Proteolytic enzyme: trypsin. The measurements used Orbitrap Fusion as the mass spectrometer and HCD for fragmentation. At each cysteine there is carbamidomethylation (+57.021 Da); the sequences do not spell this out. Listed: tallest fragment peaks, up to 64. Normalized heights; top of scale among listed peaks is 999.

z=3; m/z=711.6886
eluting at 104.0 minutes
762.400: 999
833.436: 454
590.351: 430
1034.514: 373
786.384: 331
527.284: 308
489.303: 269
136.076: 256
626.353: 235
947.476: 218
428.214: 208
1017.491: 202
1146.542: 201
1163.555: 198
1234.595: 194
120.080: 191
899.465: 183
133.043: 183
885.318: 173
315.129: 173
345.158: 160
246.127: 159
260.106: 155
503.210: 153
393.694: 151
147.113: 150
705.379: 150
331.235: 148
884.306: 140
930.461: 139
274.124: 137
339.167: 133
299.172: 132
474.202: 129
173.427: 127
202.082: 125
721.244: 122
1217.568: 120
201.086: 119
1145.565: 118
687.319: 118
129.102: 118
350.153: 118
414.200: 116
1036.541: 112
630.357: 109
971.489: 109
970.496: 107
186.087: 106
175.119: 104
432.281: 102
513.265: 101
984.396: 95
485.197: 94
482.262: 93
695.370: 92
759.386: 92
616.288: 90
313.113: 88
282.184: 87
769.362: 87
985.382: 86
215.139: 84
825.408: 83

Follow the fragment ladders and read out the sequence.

The precursor at m/z 711.6886, charge 3+, has a neutral mass of 2132.044 Da.

The y ladder begins at 19.018 (water plus a proton) and is read from the C-terminus:
y1 147.113: +128.095 = K
y3 331.235: +184.122 = maybe A + L/I; order not shown
y4 432.281: +101.046 = T
y5 489.303: +57.022 = G
y6 590.351: +101.048 = T
y7 705.379: +115.028 = D
y8 762.400: +57.021 = G
y9 833.436: +71.036 = A
y10 947.476: +114.040 = N
y11 1034.514: +87.038 = S
y12 1163.555: +129.041 = E
y13 1234.595: +71.040 = A
Intact peptide (MH+) less the final y ion: 898.46 = unidentified residues

Stepping through the b ions from the N-terminus, beginning from a proton (1.007):
b? 299.172: +298.165 = unidentified residues
b? 428.214: +129.042 = E
b? 527.284: +99.070 = V
b? 626.353: +99.069 = V
b? 786.384: +160.031 = C(+57.02)
b? 899.465: +113.081 = L/I
b? 970.496: +71.031 = A

Putting the steps together: <298.165>EVVCLAESNAGDTGT<184.122>K. This is not a full sequence. Read L as L or I.

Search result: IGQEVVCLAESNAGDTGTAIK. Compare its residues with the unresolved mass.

298.165 = IGQ (calculated 298.164)
184.122 = AI (calculated 184.121)
The peptide's calculated mass is 2132.042 Da.

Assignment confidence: near certain
Assignments:
y1-H2O 129.102
imm C(cam) 133.043
y1 147.113
int. GQ 186.087
int. AE 201.086
int. SN 202.082
int. CL-CO 246.127
int. VC 260.106
int. CL 274.124
b3 299.172
int. GQE 315.129
y3 331.235
int. CLA 345.158
int. GQEV 414.200
b4 428.214
y4 432.281
int. CLAE 474.202
y5 489.303
b5 527.284
y6 590.351
b6 626.353
y7 705.379
y8 762.400
b7-NH3 769.362
b7 786.384
y9 833.436
b8 899.465
y10-NH3 930.461
y10 947.476
b9 970.496
y11-NH3 1017.491
y11 1034.514
y12 1163.555
y13-NH3 1217.568
y13 1234.595